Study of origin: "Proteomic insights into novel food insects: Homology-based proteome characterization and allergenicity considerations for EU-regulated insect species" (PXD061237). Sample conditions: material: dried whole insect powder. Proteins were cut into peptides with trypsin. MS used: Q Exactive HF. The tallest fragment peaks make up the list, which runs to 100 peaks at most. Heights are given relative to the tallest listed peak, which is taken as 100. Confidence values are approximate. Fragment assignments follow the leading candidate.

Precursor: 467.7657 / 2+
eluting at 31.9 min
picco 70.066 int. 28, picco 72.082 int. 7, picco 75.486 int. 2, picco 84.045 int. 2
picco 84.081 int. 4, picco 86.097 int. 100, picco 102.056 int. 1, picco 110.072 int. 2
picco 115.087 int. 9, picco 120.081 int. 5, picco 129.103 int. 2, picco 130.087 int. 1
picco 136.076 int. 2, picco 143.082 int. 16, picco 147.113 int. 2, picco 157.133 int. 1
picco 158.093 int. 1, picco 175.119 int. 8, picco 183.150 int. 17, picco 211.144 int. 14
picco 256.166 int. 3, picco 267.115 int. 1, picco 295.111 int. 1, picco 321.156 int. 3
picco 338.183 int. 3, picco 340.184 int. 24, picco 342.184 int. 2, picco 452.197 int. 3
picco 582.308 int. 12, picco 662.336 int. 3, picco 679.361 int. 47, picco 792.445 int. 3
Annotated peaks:
* 86.10 = immonium L/I
* 679.36 = y(5)+
* 70.07 = immonium P
* 340.18 = y(5)++
* 183.15 = internal LP-CO
* 143.08 = b(2)+
* 211.14 = internal LP
* 582.31 = y(4)+
* 115.09 = a(2)+
* 175.12 = y(1)+
* 256.17 = b(3)+
* 792.45 = y(6)+
* 338.18 = y(2)+
* 452.20 = y(3)-NH3+
* 321.16 = y(2)-NH3+
* 662.34 = y(5)-NH3+
* 136.08 = immonium Y
* 342.18 = internal PIM
* 267.12 = internal MY-CO
* 158.09 = y(1)-NH3+
* 295.11 = internal MY
Possible peptides:
1. AALPIMYR	99%
Modifications: none
Mass error: +6.7 ppm
Bonds covered: 5 of 7
Protein match: Phosphate carrier protein, mitochondrial (PiC, A0A1Y1BB46)
Observed mass: 933.517 Da
Stretches of unproven order: I5-M6